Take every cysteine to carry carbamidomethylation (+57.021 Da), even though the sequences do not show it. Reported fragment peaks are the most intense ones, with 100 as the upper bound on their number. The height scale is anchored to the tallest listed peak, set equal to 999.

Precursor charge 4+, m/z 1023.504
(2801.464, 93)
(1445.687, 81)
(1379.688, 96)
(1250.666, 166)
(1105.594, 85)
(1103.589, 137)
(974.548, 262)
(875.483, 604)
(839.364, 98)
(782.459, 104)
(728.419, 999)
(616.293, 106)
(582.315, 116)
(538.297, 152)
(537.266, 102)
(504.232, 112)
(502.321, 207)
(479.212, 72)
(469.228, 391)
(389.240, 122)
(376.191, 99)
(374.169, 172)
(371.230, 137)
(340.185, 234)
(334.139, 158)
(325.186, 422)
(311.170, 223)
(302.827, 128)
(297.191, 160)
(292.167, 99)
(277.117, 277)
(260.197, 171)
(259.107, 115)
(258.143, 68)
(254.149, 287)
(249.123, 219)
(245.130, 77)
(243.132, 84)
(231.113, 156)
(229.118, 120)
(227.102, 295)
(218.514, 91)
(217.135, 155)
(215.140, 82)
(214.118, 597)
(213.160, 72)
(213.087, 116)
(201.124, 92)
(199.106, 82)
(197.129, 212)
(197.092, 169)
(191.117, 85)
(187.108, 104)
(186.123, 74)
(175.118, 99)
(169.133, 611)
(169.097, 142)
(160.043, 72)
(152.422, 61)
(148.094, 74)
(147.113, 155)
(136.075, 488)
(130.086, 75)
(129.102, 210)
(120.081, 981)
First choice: VNPVGAPDYKPEQYKEGEDFVYSVEFEVFPEIELK, good
Chemical formula: C191H276N40O60
Share of listed intensity explained: 84%
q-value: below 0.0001
Protein match: Trigger factor (tig, B4EU52)
Location: 84-118
Species: Proteus mirabilis
Residues the ladder does not order: V1-N2, V4-A6, P7-V24, P30-E31
Ions assigned: 120.081 imm. F, 129.102 y1-H2O+, 130.086 y1-NH3+, 136.075 imm. Y, 147.113 y1+, 169.097 internal AP, 169.133 internal PV-CO, 186.123 a2+, 187.108 internal SV, 197.092 b2-NH3+, 197.129 internal PV, 199.106 internal PE-CO, 201.124 internal VE-CO, 213.087 internal PD, 214.118 b2+, 215.140 internal EI-CO, 227.102 internal PE, 229.118 internal VE, 243.132 internal EI, 245.130 internal FP, 249.123 internal EF-CO, 254.149 internal PVG, 258.143 internal KE, 259.107 internal EF-H2O, 260.197 y2+, 277.117 internal EF, 292.167 internal YK, 311.170 b3+, 325.186 internal PVGA, 340.185 internal PEI, 371.230 y3-H2O+, 374.169 internal FPE, 389.240 y3+, 469.228 internal PEIE, 479.212 internal YSVE, 502.321 y4+, 537.266 internal PVGAPD, 538.297 b6+, 582.315 internal PEIEL, 728.419 y6+, 875.483 y7+, 974.548 y8+, 1103.589 y9+, 1250.666 y10+, 1379.688 y11+

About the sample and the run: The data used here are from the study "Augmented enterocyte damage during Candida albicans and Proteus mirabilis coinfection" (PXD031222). The study's record names Candida albicans and Proteus mirabilis HI4320. Recorded for this sample: strain: HI4320; medium: KBM cell culture medium; treatment: none (unconditioned medium); time: 5 h. Protease used: trypsin. What were the spectra measured on? Q Exactive HF.